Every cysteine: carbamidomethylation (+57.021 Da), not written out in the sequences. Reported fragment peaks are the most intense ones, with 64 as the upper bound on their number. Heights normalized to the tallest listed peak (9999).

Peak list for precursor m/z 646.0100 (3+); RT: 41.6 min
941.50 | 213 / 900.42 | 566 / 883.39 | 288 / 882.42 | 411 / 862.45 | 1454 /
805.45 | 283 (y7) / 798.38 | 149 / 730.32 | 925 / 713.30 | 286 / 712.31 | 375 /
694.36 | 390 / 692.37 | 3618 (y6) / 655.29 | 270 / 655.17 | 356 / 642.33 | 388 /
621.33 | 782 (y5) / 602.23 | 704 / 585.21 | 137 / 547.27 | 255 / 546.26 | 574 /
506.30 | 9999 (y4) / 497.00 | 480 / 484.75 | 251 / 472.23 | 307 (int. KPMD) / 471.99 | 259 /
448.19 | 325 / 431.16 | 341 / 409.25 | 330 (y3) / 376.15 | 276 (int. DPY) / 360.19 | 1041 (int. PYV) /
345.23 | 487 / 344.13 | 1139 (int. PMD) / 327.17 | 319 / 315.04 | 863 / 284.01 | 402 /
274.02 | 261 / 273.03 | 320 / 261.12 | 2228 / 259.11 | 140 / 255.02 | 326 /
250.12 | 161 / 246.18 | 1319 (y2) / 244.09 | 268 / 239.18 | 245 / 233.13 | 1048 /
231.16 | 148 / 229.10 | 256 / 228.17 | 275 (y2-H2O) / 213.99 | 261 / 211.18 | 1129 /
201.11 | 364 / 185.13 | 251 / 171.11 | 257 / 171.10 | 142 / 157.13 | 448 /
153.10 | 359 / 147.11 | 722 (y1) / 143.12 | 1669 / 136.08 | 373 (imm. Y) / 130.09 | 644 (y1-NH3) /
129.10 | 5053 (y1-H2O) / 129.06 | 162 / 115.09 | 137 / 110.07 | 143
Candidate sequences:
1. (carb)-KGLKPMDFNGLADPYVK - 0.85
Formula: C88H138N22O25S
Theoretical neutral mass: 1934.9924 Da
Share of listed intensity explained: 54%
Bonds covered: 7 of 16
From protein: Double C2-like domain-containing protein alpha (DOC2A, Q14183)
Protein positions: 114-130
Protein's organism: Homo sapiens
Neutral mass: 1935.008 Da

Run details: Organism(s): Homo sapiens. Ion dissociation was performed by HCD.